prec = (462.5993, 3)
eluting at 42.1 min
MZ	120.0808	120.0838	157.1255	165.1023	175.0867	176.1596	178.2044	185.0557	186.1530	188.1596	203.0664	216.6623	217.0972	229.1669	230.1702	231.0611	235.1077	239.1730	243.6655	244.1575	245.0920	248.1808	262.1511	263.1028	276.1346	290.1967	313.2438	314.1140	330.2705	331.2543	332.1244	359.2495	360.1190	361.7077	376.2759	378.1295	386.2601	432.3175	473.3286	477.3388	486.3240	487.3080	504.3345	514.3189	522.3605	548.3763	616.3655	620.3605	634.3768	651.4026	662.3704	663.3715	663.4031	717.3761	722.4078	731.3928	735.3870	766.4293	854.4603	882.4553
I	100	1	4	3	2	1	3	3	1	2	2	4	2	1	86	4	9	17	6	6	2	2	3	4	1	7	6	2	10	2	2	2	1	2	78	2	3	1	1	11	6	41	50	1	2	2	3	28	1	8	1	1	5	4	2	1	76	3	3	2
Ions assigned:
y1+	376.2759
y2+	504.3345
y3+	651.4026
y4+	766.4293
b3+	620.3605
b4+	735.3870
b5+	882.4553
y1-NH3+	359.2495
y2-H2O+	486.3240
y2-NH3+	487.3080
y2-NH3++	244.1575
y3-NH3+	634.3768
b4-H2O+	717.3761
a1+	330.2705
a2+	477.3388
a5+	854.4603
internal DD-CO	203.0664
internal DD	231.0611
internal FD-CO	235.1077
internal FD	263.1028
internal FQ	276.1346
internal FDD	378.1295
F immonium	120.0808
cleaved tag	230.1702
Best match: [TMT6plex]-KFDDFQK[TMT6plex]
Estimated confidence: 0.45
Also possible: K[TMT6plex]FDDFQK[TMT6plex], 0.20
The fragments leave the site open.

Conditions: The sample was prepared from Mus musculus. Conditions of this sample: run type: fraction series; material: liver; genotype: Hlcs floxed; time: 24 h fasted; tmt mix: eGFP-injected control and iCre-injected Hlcs liver knockout; fraction: 3. The digestion used trypsin. The instrument was Orbitrap Fusion Lumos, and the fragmentation method was HCD.